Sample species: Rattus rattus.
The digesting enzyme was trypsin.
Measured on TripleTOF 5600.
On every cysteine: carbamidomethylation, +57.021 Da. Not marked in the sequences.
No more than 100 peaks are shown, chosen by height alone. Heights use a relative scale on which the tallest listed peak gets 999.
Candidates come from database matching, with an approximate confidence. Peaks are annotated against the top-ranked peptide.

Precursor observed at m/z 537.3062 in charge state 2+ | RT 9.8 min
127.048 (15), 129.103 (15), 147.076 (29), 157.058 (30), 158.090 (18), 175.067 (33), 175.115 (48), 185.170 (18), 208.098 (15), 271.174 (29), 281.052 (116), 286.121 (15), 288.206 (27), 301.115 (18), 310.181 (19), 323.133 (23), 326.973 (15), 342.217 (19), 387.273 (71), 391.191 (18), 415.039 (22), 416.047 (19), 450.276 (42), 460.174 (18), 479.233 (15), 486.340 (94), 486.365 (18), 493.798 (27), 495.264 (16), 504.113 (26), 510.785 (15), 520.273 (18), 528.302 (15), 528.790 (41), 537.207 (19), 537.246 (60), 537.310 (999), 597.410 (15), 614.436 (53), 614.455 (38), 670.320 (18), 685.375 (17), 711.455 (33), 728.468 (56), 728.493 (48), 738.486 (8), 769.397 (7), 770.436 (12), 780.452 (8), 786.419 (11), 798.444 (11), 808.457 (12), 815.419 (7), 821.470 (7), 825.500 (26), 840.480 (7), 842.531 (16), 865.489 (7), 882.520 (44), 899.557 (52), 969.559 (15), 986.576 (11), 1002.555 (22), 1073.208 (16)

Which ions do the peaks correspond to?
288.21 is y2, 387.27 is y3, 486.34 is y4, 614.44 is y5, 728.47 is y6, 842.53 is y7, 899.56 is y8, 450.28 is y8^2+, 986.58 is y9, 493.80 is y9^2+, 460.17 is b5, 786.42 is b8, 158.09 is y1-NH3, 271.17 is y2-NH3, 597.41 is y5-NH3, 711.46 is y6-NH3, 825.50 is y7-NH3, 882.52 is y8-NH3, 969.56 is y9-NH3, 157.06 is b2-H2O, 670.32 is b7-NH3, 769.40 is b8-NH3, 147.08 is a2, 528.30 is p-H2O^2+, 528.79 is p-NH3^2+, 537.31 is p^2+, 342.22 is int NKV

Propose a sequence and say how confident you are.
SSGNNKVVLR (firm, 99%)

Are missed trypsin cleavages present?
The missed-cleavage count is 1, with no cut after K6.

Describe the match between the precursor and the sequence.
The error is -1.0 ppm relative to the theoretical m/z of 537.3067.